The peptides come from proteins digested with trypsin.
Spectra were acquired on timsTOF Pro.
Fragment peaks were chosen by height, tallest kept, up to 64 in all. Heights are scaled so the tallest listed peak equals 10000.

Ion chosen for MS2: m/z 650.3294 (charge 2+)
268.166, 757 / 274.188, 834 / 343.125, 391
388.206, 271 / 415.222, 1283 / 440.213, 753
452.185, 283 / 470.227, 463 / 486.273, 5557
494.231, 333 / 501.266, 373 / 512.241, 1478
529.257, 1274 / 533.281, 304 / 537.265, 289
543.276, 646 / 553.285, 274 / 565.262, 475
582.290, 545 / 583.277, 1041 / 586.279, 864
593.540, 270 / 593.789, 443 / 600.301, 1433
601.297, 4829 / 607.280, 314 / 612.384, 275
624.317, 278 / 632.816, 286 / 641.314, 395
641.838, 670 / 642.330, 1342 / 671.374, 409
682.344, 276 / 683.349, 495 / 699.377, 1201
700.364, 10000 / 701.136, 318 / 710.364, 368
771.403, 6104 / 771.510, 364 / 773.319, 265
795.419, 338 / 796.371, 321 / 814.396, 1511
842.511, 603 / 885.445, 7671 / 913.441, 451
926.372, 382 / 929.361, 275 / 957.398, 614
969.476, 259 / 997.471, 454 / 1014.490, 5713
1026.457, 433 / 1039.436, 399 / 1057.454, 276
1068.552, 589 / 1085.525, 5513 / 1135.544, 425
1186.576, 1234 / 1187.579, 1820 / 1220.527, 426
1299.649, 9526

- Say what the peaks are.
  b3-H2O = 268.166, y2 = 274.188, b4 = 415.222, y4 = 486.273, a5 = 501.266, b5-NH3 = 512.241, b5 = 529.257, b6-H2O = 582.290, b6-NH3 = 583.277, y11^2 = 593.789, b6 = 600.301, y5 = 601.297, a7 = 671.374, b7-NH3 = 682.344, b7 = 699.377, y6 = 700.364, y7 = 771.403, b8 = 814.396, y8 = 885.445, y9-NH3 = 997.471, y9 = 1014.490, y10 = 1085.525, y11 = 1186.576

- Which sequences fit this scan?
  ITAENAVDPDVR 99%